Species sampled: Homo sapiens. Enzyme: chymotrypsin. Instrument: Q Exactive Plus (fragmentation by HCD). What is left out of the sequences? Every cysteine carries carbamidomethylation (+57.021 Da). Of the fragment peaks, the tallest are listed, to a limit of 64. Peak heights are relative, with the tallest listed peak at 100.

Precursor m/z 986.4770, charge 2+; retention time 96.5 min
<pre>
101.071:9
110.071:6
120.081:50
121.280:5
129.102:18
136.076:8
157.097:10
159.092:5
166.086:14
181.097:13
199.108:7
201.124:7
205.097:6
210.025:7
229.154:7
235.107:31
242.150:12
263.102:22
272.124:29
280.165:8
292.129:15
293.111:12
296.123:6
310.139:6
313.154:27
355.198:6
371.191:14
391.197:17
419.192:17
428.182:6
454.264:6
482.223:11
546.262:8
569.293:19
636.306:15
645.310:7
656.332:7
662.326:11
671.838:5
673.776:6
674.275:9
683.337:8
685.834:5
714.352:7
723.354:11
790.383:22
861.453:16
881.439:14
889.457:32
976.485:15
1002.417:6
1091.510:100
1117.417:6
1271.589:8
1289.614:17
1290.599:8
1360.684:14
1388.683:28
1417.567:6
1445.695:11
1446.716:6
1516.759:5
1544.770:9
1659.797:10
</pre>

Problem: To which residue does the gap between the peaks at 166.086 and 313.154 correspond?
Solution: Between the peaks lies a gap of 147.068, matching phenylalanine (F), for which the residue mass is 147.068.

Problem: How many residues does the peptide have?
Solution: A total of 18 residues.

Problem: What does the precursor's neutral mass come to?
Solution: Taking the proton mass 1.00728 off the m/z and then multiplying by 2 gives 1970.939 Da.

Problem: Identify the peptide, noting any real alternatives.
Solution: TEGRFAQVSDPTVGVDFF - near certain, 99%

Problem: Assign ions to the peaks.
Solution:
Q immonium	101.071
F immonium	120.081
VG-CO internal	129.102
VG internal	157.097
y(1)	166.086
PT-H2O internal	181.097
PT internal	199.108
TV internal	201.124
DF-CO internal	235.107
DF internal	263.102
GVD internal	272.124
y(2)	313.154
PTVG internal	355.198
VGVD internal	371.191
GVDF internal	419.192
y(3)	428.182
PTVGV internal	454.264
b(10)++	546.262
PTVGVD internal	569.293
b(12)-H2O++	636.306
b(12)++	645.310
b(6)	662.326
y(6)	683.337
b(13)-H2O++	685.834
b(14)-H2O++	714.352
b(14)++	723.354
b(7)	790.383
a(8)	861.453
y(8)	881.439
b(8)	889.457
b(9)	976.485
b(10)	1091.510
b(12)-H2O	1271.589
b(12)	1289.614
a(13)	1360.684
b(13)	1388.683
b(14)	1445.695
b(15)	1544.770
b(16)	1659.797